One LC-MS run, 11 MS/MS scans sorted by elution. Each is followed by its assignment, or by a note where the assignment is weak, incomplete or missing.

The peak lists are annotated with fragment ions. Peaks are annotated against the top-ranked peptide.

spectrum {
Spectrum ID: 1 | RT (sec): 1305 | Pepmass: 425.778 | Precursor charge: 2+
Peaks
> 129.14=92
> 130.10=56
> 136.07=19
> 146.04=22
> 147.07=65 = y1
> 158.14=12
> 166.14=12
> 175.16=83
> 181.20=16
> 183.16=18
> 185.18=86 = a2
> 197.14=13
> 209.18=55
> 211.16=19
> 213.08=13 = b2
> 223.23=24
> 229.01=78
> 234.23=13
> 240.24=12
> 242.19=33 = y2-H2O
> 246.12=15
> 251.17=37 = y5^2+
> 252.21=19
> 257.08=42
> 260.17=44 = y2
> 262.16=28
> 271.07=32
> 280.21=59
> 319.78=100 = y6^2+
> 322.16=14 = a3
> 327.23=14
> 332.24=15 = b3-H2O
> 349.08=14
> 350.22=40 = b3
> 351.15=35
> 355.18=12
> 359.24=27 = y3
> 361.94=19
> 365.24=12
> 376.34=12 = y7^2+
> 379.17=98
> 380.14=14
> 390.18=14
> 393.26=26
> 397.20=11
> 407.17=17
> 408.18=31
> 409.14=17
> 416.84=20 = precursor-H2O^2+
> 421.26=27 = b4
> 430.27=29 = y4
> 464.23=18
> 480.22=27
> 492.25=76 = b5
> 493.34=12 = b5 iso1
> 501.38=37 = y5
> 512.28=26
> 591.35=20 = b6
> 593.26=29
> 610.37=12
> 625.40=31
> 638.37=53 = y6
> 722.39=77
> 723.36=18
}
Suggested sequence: VIHAAVLK [0.99]
Measured neutral mass: 849.541 Da

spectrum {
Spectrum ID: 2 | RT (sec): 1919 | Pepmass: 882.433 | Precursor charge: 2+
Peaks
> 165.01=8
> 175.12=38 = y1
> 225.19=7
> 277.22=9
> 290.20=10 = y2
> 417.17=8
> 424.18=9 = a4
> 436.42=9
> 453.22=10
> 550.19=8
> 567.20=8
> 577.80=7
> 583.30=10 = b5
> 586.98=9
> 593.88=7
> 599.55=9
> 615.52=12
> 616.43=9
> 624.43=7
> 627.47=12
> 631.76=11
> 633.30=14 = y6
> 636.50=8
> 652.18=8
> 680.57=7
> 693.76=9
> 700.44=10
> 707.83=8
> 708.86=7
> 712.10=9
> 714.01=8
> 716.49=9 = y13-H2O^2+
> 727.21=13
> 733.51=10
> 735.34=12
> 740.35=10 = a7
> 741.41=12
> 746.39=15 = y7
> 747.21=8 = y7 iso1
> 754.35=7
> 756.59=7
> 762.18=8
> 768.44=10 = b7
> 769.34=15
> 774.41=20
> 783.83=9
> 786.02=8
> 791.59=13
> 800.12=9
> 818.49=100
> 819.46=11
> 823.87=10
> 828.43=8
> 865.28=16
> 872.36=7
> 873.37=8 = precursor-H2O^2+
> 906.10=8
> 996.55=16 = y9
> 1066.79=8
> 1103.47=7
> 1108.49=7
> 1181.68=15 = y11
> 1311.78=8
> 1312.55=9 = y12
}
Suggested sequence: LNSHMNALHLGSQAN[+0.9840]R [0.85]; or anything else [0.15]
Measured neutral mass: 1762.851 Da

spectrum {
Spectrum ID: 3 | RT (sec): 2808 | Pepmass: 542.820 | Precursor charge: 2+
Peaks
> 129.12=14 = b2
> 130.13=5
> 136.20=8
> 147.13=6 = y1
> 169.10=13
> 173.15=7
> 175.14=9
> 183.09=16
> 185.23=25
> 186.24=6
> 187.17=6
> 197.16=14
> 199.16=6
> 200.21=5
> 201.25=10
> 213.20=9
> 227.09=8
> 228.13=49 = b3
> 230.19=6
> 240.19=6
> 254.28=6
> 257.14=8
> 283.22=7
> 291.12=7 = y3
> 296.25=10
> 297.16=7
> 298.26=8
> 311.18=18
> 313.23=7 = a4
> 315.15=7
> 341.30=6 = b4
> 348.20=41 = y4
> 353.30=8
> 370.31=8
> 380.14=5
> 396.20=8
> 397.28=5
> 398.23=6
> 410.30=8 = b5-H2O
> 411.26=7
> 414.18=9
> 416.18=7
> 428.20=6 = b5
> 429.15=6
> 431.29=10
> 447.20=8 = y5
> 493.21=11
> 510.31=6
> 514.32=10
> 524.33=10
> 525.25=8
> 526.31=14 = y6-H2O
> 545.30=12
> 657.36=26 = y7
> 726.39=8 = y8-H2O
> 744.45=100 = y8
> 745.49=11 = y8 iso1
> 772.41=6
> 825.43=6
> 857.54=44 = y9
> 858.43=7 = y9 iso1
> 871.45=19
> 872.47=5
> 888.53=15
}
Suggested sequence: AGVISLPVGGSK [0.99]
Measured neutral mass: 1083.625 Da

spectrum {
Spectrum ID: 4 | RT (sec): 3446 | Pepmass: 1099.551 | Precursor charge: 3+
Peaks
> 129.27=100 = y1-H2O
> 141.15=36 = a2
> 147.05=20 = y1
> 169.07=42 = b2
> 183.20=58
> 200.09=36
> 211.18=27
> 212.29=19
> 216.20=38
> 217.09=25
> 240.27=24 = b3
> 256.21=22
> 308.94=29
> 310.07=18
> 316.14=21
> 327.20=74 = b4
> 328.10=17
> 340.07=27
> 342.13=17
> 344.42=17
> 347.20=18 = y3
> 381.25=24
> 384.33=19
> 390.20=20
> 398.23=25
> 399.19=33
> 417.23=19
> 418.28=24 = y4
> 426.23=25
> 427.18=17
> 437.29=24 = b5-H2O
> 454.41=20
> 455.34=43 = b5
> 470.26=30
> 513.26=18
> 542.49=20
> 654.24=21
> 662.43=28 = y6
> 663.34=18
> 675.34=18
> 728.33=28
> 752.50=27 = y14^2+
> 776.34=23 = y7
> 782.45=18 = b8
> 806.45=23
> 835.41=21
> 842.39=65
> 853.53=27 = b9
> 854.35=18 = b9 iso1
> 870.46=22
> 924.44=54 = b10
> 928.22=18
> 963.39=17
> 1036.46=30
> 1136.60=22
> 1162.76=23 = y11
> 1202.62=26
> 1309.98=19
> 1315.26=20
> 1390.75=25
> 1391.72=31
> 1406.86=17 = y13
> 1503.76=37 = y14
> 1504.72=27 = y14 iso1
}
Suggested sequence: APASKPETAAPNDAN[+0.9840]GTAKPPFLSGENPFATVK [0.55]; or APASKPETAAPN[+0.9840]DANGTAKPPFLSGENPFATVK [0.40]
Measured neutral mass: 3295.631 Da

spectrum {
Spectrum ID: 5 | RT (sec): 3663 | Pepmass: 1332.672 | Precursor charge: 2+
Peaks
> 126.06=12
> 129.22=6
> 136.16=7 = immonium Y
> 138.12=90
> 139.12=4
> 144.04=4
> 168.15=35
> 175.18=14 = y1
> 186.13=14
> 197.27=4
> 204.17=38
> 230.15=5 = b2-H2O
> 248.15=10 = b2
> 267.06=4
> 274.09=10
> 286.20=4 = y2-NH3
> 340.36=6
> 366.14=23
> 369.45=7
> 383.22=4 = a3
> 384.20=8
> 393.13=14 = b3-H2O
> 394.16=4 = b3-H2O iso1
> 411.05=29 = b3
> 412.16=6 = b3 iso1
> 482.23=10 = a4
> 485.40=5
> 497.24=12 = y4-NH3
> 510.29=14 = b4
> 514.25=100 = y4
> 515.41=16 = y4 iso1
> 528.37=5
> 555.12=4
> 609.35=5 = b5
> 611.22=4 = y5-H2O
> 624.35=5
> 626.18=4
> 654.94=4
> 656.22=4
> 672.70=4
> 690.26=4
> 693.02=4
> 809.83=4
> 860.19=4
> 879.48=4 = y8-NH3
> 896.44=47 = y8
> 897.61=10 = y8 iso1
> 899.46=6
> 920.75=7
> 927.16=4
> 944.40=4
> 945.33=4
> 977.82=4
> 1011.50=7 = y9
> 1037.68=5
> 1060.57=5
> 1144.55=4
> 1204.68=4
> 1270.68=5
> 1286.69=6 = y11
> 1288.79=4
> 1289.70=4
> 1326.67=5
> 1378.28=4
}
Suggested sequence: C[+57.0215]SYVVTN[+0.9840]GLGINVFKDPVADPNKR [0.95]
Measured neutral mass: 2663.329 Da

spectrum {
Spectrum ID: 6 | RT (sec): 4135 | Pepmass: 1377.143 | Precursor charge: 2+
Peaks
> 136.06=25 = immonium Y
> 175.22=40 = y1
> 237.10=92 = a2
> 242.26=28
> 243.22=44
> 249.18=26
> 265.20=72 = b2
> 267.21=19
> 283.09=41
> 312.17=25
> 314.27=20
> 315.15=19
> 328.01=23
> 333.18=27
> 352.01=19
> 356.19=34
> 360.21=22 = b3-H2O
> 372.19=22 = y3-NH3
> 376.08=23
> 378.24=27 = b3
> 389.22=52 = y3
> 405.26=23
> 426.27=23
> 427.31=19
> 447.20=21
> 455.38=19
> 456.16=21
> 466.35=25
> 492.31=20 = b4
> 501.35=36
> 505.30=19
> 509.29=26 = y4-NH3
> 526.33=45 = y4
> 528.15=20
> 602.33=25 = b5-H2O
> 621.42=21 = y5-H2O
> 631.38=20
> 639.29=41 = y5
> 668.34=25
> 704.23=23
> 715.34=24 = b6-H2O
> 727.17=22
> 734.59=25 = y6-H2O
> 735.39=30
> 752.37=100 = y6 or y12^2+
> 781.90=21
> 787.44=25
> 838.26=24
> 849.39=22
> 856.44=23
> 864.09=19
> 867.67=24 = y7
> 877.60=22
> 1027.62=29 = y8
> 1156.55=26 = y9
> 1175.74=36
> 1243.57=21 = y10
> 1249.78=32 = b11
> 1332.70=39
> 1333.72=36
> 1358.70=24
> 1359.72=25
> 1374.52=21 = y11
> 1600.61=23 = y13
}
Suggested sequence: TYINQLSMNSPEMSEC[+57.0215]DILHTLR via the M+1 peak [0.98]
Measured neutral mass: 2752.271 Da (M+1 peak)

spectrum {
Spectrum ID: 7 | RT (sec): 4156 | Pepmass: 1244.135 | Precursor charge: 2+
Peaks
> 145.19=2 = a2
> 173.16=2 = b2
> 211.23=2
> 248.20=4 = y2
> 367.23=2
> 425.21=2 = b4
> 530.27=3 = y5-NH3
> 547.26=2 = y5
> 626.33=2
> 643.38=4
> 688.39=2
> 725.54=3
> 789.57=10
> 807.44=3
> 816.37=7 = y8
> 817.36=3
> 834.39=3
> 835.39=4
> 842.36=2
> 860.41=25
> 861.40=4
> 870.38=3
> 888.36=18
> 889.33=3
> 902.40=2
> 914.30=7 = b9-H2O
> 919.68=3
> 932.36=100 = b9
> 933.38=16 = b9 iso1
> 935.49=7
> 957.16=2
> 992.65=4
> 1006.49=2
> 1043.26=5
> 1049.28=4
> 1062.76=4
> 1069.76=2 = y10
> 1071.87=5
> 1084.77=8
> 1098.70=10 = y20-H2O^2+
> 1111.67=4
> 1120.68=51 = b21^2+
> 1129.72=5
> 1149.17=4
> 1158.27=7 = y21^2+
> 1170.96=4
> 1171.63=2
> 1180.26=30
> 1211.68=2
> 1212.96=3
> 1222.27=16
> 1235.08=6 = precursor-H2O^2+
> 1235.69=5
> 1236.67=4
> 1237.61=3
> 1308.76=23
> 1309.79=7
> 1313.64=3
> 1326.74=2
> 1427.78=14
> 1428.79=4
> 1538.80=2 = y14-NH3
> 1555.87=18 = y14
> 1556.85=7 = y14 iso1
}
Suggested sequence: TATESFASDPILYRPVAVALDTK plus a sodium ion in place of a proton (+21.982 Da), site not determined [0.90]
Measured neutral mass: 2486.255 Da

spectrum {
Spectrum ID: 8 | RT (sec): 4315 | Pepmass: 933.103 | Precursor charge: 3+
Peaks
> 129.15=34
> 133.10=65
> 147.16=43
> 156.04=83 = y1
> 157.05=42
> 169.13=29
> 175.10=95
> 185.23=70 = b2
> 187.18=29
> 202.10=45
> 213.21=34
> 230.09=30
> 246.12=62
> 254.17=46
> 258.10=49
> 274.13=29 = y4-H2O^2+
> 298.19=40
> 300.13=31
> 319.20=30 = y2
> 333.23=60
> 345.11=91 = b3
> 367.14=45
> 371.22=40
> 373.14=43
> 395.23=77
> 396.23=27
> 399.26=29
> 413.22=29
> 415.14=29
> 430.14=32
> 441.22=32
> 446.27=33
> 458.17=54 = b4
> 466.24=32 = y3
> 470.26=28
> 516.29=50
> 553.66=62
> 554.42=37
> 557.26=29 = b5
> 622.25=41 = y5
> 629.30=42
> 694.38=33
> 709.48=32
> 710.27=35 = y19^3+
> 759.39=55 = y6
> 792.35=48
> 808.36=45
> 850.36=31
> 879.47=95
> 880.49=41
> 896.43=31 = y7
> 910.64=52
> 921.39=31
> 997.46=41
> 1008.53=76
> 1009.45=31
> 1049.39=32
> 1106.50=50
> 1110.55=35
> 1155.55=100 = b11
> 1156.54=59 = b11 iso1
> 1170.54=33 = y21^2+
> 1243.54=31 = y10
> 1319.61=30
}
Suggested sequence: SPC[+57.0215]IVLADADLDNAVEFAHHGVFYH [0.99]
Measured neutral mass: 2796.287 Da

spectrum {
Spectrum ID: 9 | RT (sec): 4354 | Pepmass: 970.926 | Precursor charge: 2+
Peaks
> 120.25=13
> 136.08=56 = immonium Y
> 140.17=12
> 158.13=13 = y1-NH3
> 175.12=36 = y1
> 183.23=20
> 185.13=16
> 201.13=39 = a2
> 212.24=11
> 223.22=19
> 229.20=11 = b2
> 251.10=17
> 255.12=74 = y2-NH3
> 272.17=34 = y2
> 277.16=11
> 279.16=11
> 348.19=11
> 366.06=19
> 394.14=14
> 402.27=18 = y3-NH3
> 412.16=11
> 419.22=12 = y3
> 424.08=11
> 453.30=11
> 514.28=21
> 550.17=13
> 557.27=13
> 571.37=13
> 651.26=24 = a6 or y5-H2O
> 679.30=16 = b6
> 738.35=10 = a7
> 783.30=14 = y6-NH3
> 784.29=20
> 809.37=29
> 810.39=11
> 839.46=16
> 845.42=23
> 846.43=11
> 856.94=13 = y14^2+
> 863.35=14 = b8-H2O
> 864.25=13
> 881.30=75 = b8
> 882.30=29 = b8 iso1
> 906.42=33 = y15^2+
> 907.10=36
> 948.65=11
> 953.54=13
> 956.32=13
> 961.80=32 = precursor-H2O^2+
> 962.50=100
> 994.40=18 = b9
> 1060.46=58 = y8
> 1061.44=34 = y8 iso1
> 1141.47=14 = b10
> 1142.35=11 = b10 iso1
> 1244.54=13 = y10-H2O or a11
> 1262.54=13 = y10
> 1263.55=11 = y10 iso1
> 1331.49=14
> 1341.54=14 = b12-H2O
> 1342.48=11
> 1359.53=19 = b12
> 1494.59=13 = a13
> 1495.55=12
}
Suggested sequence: EVQGNESDLFMSYFPR, carrying a sodium ion in place of a proton (+21.982 Da) at an undetermined site [0.90]
Measured neutral mass: 1939.837 Da

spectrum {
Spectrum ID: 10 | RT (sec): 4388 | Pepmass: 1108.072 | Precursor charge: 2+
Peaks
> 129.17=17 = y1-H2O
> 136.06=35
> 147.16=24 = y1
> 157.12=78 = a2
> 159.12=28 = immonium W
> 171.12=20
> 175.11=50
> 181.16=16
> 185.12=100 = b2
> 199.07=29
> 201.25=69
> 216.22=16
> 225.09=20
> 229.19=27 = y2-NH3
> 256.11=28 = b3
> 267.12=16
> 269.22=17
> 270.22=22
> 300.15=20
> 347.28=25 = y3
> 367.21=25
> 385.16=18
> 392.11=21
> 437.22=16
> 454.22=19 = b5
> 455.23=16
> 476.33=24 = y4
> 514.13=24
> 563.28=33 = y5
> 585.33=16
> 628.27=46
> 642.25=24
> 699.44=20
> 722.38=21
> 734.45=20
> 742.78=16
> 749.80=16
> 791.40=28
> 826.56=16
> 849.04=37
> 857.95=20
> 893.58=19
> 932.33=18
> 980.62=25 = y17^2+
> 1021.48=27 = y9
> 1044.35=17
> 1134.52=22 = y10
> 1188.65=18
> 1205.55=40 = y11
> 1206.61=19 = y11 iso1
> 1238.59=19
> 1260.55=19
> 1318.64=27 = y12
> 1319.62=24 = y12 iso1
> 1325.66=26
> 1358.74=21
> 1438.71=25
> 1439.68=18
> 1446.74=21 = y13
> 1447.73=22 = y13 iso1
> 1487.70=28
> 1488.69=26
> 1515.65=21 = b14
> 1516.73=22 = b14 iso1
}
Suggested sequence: ALAPTWEQLALGLEHSETVK with a sodium ion in place of a proton (+21.982 Da); the site is not settled [0.90]
Measured neutral mass: 2214.129 Da

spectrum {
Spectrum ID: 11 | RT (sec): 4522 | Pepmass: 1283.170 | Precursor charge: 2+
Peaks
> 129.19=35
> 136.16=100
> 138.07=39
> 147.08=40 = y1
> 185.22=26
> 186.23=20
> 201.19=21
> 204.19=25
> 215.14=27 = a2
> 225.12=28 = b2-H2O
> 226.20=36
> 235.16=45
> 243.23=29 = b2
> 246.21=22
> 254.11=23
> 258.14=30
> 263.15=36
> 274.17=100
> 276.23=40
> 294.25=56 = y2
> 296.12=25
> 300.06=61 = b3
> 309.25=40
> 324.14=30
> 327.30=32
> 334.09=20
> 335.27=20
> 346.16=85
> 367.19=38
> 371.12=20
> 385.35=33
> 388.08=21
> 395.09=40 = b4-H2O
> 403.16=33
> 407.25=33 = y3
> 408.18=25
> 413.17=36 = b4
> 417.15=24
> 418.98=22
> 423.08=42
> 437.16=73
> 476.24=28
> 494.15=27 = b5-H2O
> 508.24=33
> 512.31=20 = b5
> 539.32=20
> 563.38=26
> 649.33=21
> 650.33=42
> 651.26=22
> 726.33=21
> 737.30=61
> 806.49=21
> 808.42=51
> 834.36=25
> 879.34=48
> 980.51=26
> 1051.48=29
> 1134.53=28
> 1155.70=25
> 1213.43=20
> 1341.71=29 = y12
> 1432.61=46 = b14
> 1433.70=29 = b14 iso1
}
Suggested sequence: ELGLVDGQELAVADVTTPQTVLFK with a sodium ion in place of a proton (+21.982 Da); the site is not settled [0.40]; or anything else [0.60]
Measured neutral mass: 2564.325 Da

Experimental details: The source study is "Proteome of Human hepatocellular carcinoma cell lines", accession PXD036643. Species sampled: Homo sapiens. Proteomic profiling of nine commonly used hepatocellular carcinoma cell lines, with each cell line's digest fractionated by high-pH reversed-phase chromatography into six fractions and analysed by data-dependent LC-MS/MS. The aim is a proteome overview of the cell lines and a spectral library for DIA quantification. The runs here are the six fractions of one replicate of the HCCLM3 cell line. The sample: run type: fraction series; strain: HCCLM3; material: cultured cells; health: hepatocellular carcinoma; medium: DMEM with 10% fetal bovine serum; extract: whole-cell lysate tryptic peptides, high-pH reversed-phase fractionated; fraction: 5. Digestion: trypsin. MS instrument: Q Exactive HF | fragmentation: HCD. Low-resolution MS/MS; allow 0.5 m/z on fragment masses.